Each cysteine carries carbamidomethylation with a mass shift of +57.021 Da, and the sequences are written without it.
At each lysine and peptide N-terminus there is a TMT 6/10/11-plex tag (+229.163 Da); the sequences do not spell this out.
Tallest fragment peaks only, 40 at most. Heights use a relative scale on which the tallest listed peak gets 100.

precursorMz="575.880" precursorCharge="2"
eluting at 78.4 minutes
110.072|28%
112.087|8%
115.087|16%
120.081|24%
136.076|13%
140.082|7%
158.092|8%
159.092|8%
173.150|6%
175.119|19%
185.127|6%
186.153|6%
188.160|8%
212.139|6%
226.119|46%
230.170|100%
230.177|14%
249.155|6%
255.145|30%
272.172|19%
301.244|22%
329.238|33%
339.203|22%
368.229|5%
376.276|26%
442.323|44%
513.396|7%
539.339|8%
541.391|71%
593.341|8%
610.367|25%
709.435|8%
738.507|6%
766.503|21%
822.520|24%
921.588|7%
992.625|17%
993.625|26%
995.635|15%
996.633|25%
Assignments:
cleaved tag	230.170
b3	541.391
PQ internal	226.119
b2	442.323
b1	329.238
y2-NH3	255.145
y5	610.367
y7	822.520
PQI internal	339.203
a1	301.244
b5	766.503
y2	272.172
y1	175.119
y6	709.435
y5-NH3	593.341
immonium R-NH3	112.087
y1-NH3	158.092
a3	513.396
a5	738.507
y3-NH3	368.229
Best hit: VLVPQIPR (0.99)
Formula: C51[13C]4H96N13[15N]O12
Calculated mass: 1149.7437 Da
Bonds covered: 6 of 7
Source protein: Alpha-1,6-mannosyl-glycoprotein 2-beta-N-acetylglucosaminyltransferase (MGAT2, Q10469)
Residues: 364-371
Observed mass: 1149.745 Da

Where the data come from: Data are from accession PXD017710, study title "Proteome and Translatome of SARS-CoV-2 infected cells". The sample originates from Homo sapiens. Experimental condition: run type: fraction series; material: cells; fraction: 7. Proteins were subjected to digestion with trypsin. The peptide ions were fragmented by HCD; the mass spectrometer was Q Exactive HF.